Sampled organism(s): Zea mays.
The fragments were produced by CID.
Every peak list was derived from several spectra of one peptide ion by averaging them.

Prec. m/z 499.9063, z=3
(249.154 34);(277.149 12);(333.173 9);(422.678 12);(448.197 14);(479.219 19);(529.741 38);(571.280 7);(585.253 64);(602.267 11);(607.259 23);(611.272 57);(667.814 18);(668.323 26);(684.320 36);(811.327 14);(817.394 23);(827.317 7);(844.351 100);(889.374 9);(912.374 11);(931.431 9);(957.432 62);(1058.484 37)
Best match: YLYTLC[Carbamidomethyl]VHDADK
How sure: 0.99
Modified residues: carbamidomethylation on C6 | Chemical formula: C67H100N16O21S | Monoisotopic mass: 1496.6970 Da
Explained peaks: a2 at 249.154 | b2 at 277.149 | y3 at 333.173 | y7++ at 422.678 | y4 at 448.197 | y8++ at 479.219 | y9++ at 529.741 | y5 at 585.253 | y10-H2O++ at 602.267 | y10++ at 611.272 | y11++ at 667.814 | y11++ 13C at 668.323 | y6 at 684.320 | y7-NH3 at 827.317 | y7 at 844.351 | y8 at 957.432 | y9 at 1058.484